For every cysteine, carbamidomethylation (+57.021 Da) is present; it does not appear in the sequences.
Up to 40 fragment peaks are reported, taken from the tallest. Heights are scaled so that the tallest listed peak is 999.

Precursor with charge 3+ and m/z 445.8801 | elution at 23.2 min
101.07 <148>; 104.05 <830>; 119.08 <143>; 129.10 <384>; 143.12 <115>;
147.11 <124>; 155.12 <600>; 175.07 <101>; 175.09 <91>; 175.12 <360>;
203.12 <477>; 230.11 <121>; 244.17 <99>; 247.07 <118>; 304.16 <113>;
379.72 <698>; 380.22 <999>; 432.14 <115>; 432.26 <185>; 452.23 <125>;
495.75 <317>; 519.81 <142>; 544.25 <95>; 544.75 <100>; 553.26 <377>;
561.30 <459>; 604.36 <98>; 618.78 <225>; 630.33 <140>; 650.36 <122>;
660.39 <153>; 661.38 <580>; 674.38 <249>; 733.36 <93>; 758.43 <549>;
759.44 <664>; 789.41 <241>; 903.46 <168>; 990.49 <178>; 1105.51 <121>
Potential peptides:
1. VMDSNDIEKER (99%)
Monoisotopic mass: 1334.6136 Da
Matched intensity: 43%
Bonds covered: 10 of 10
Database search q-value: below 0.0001
Precursor neutral mass: 1334.618 Da
Ions assigned: 175.12 y1; 304.16 y2; 432.26 y3; 561.30 y4; 674.38 y5; 789.41 y6; 903.46 y7; 452.23 y7^2; 990.49 y8; 495.75 y8^2; 1105.51 y9; 553.26 y9^2; 618.78 y10^2; 544.25 y9-H2O^2; 544.75 y9-NH3^2; 203.12 a2; 247.07 MD internal; 104.05 imm. M

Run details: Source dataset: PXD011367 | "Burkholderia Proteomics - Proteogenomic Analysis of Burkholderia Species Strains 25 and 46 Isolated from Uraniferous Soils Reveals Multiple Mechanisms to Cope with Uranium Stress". Sample source (organism): Burkholderia sp. H5.7(2011). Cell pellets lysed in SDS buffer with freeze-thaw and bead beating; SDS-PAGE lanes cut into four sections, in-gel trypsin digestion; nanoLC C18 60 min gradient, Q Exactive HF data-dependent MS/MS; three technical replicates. Recorded for this sample: strain: SRS-46; genome: SAMN08567954; material: cells; treatment: untreated (no uranium); dose: 0 µM uranium; time: 1 day; medium: 4 M medium with 0.04% yeast extract. Proteins were cut into peptides with trypsin.